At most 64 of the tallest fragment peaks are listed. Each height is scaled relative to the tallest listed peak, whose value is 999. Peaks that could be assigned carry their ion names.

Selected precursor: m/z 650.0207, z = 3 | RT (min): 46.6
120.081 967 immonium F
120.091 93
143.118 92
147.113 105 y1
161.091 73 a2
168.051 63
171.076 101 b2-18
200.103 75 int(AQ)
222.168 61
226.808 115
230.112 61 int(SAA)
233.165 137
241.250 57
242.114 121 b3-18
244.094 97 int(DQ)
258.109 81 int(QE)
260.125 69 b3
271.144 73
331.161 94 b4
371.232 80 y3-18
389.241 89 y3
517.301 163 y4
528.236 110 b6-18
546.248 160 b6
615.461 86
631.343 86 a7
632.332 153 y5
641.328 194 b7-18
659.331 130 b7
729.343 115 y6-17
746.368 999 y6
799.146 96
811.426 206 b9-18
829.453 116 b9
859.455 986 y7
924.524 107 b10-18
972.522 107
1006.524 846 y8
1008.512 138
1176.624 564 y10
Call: TSAAQSLIGLFLNDQELK
Match confidence: almost certain, 99%
Molecular formula: C86H142N22O29; Theoretical neutral mass: 1947.0313 Da; Mass error: +4.6 ppm; Share of listed intensity explained: 86%; Backbone bonds with an ion: 13 of 17

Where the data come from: The protease here was trypsin. The peptides were measured on Orbitrap Exploris 240.